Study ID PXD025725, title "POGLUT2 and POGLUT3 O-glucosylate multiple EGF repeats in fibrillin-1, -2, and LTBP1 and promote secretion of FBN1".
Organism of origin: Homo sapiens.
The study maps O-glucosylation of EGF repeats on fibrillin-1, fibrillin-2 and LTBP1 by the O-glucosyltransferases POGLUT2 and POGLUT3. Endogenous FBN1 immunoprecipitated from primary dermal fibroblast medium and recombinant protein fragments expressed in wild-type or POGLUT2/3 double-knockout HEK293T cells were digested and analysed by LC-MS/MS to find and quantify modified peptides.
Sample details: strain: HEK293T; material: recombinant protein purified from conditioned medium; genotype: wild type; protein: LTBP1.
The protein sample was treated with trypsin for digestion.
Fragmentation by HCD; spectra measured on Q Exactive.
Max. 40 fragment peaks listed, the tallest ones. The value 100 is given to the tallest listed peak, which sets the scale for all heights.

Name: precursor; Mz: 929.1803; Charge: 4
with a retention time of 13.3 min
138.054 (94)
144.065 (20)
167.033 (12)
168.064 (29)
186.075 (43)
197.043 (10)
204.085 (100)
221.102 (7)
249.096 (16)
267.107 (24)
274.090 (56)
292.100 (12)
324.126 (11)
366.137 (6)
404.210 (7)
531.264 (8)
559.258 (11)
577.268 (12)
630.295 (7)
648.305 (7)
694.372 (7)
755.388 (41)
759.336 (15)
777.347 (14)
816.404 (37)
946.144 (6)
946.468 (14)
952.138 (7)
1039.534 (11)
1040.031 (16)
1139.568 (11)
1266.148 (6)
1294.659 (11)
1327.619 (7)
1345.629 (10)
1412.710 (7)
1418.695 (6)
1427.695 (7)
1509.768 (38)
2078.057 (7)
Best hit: unknown
Precursor neutral mass: 3712.692 Da